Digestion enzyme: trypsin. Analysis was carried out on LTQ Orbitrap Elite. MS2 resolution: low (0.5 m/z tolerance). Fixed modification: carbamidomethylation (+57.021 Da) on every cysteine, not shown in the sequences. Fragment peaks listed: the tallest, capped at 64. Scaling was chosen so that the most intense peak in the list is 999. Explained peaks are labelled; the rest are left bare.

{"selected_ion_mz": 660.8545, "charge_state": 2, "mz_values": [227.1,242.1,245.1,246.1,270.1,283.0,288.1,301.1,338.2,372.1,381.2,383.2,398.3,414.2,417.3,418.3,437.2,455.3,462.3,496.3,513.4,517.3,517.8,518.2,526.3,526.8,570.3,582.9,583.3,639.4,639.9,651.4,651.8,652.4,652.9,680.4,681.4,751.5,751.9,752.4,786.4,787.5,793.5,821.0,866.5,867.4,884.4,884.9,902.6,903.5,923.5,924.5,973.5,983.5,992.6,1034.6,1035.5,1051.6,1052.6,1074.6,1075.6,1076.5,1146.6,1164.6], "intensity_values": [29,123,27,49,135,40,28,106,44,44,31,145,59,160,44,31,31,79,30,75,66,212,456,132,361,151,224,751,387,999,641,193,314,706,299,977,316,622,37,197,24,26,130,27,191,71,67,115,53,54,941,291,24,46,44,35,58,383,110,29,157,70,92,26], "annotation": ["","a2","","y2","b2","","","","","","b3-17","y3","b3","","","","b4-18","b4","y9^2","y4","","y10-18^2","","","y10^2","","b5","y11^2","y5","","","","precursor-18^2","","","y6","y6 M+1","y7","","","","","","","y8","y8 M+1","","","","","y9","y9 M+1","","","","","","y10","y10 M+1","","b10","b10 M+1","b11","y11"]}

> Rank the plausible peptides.
(carb)-LIQGDAPSLHAR
Confidence: high, 85%
Other possibilities: none

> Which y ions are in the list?
y2, y3, y4, y5, y6, y7, y8, y9, y10 and y11.

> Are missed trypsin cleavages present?
Zero.